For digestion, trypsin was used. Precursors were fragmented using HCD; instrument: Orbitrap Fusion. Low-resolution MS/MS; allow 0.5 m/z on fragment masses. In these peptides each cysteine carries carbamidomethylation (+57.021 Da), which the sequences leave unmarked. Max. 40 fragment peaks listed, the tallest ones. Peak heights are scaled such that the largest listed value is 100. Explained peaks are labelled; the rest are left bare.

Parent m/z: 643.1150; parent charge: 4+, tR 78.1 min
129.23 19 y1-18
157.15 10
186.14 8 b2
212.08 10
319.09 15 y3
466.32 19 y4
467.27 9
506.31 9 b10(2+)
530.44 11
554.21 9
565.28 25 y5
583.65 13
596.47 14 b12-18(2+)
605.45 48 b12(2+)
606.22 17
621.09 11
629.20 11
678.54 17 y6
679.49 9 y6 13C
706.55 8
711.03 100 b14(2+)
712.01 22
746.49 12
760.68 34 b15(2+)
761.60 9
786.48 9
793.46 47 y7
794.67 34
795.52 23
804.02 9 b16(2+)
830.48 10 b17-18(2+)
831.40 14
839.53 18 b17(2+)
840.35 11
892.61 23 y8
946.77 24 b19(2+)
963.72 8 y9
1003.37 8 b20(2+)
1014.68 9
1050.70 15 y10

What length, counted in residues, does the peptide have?
25 residues in total.

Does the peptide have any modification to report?
No modification to report.

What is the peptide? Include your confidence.
GKLDGTAIRVPTPNVSAVDLVFTAK
Match confidence: 99%

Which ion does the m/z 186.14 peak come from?
Ion: b2. m/z: 186.14. Corresponds to the first 2 residues (GK), charge 1+.